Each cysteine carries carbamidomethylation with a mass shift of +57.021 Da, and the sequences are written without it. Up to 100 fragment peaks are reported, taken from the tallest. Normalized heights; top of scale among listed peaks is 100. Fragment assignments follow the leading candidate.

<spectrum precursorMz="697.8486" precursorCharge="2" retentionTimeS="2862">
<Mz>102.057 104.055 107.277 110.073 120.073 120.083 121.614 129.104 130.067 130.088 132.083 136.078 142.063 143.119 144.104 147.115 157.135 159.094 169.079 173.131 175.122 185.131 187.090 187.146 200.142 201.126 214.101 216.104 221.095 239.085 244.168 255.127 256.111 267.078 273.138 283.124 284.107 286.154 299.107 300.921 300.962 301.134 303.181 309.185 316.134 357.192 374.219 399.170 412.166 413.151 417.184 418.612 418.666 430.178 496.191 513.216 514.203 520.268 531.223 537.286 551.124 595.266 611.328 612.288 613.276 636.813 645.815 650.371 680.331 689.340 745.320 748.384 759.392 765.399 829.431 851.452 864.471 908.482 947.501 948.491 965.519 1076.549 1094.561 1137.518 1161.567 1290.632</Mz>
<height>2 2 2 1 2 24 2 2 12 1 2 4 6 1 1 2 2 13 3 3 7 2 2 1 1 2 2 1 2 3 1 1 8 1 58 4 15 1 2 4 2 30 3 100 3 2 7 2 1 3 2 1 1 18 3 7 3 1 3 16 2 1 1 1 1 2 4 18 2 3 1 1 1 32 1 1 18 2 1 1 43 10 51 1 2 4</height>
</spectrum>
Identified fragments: [(175.122, "y(1) +R"), (303.181, "y(2) +Q"), (374.219, "y(3) +A"), (537.286, "y(4) +Y"), (650.371, "y(5) +I"), (765.399, "y(6) +D"), (864.471, "y(7) +V"), (965.519, "y(8) +T"), (1094.561, "y(9) +E"), (301.134, "b(2) +NW"), (430.178, "b(3) +E"), (531.223, "b(4) +T"), (745.320, "b(6) +VD"), (286.154, "y(2)-NH3"), (357.192, "y(3)-NH3"), (947.501, "y(8)-H2O"), (948.491, "y(8)-NH3"), (1076.549, "y(9)-H2O"), (283.124, "b(2)-H2O"), (284.107, "b(2)-NH3"), (412.166, "b(3)-H2O"), (413.151, "b(3)-NH3"), (513.216, "b(4)-H2O"), (514.203, "b(4)-NH3"), (612.288, "b(5)-H2O"), (613.276, "b(5)-NH3"), (273.138, "a(2)"), (689.340, "prec-NH3(2+)"), (173.131, "TV-CO internal"), (201.126, "TV internal"), (316.134, "WE internal"), (399.170, "WET-H2O internal"), (417.184, "WET internal"), (102.057, "E immonium"), (136.078, "Y immonium"), (159.094, "W immonium")]
Ranking:
  NWETVDIYAQR [almost certain, 99%]
Mods: none | Calculated monoisotopic mass: 1393.6626 Da | Precursor mass error: +14.3 ppm | Explained intensity: 63% | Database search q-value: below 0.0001 | Protein: Isoleucine--tRNA ligase (ileS, A0AAW8R899) | Precursor neutral mass: 1393.683 Da | Order not shown by the fragments: N1-W2

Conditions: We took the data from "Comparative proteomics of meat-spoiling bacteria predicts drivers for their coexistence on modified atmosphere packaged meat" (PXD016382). Conditions of this sample: material: bacterial cells; medium: meat simulation medium; time: exponential growth phase. enzyme=trypsin. Spectra from Q Exactive HF-X, fragmentation method HCD.